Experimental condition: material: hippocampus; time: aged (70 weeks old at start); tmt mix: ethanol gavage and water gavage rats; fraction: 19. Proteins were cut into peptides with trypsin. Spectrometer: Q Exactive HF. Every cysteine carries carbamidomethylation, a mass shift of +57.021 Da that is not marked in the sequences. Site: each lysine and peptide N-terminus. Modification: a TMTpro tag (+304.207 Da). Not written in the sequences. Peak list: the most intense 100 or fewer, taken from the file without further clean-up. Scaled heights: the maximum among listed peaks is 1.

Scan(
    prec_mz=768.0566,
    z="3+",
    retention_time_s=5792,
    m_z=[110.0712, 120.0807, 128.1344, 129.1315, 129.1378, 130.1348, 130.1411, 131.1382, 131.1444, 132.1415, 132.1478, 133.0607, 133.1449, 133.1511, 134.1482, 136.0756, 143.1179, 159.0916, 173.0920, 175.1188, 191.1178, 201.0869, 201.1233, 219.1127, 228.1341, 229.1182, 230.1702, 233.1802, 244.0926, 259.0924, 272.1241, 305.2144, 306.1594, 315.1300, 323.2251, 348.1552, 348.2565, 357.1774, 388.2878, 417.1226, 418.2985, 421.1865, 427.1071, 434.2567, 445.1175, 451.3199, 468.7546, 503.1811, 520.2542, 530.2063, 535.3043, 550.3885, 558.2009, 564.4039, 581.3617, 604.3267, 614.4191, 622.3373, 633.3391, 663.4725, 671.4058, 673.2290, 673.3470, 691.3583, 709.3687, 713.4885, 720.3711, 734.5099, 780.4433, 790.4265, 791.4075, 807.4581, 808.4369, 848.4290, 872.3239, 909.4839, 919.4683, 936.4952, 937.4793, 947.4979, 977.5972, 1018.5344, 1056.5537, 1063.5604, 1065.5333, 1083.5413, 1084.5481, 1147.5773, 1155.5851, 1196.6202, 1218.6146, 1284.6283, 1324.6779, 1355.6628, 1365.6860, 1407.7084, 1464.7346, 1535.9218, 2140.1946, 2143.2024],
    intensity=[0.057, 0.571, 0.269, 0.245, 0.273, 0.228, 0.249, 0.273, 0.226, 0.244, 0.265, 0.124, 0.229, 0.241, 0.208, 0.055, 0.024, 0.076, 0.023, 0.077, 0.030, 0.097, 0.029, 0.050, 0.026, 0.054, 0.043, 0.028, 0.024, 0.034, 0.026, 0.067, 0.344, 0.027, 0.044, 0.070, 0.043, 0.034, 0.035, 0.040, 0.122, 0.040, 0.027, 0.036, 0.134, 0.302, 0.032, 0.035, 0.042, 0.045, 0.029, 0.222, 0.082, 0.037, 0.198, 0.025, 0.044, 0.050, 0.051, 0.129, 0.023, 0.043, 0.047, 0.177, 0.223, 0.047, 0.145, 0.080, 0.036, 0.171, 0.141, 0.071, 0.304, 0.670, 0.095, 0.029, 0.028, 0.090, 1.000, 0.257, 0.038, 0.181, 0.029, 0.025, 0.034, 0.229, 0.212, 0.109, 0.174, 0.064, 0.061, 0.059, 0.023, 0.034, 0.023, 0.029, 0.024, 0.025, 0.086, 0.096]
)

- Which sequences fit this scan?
  ETSSVEFAEAVGASLVDMR
Estimated probability: 99%

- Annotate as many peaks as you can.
  * 120.08 = imm F
* 128.13 = tag reporter
* 129.13 = tag reporter
* 129.14 = tag reporter
* 130.13 = tag reporter
* 130.14 = tag reporter
* 131.14 = tag reporter
* 131.14 = tag reporter
* 132.14 = tag reporter
* 132.15 = tag reporter
* 133.14 = tag reporter
* 133.15 = tag reporter
* 134.15 = tag reporter
* 173.09 = int(AE-CO)
* 175.12 = y1+
* 191.12 = int(FA-CO)
* 201.09 = int(AE)
* 201.12 = int(SL)
* 219.11 = int(FA)
* 228.13 = int(AVG)
* 229.12 = int(VE)
* 272.12 = int(AEA)
* 305.21 = tag ion
* 306.16 = y2+
* 348.16 = int(EFA)
* 357.18 = int(EAVG)
* 421.19 = y3+
* 434.26 = b1+
* 520.25 = y4+
* 535.30 = b2+
* 604.33 = b3-H2O+
* 622.34 = b3+
* 633.34 = y5+
* 691.36 = b4-H2O+
* 709.37 = b4+
* 720.37 = y6+
* 780.44 = a5+
* 790.43 = b5-H2O+
* 791.41 = y7+
* 808.44 = b5+
* 848.43 = y8+
* 909.48 = a6+
* 919.47 = b6-H2O+
* 937.48 = b6+
* 947.50 = y9+
* 1018.53 = y10+
* 1147.58 = y11+
* 1155.59 = b8+
* 1218.61 = y12+
* 1284.63 = b9+
* 1355.66 = b10+
* 1365.69 = y13+

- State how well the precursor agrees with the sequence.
  theoretical_mz=768.0567; error=-0.2 ppm.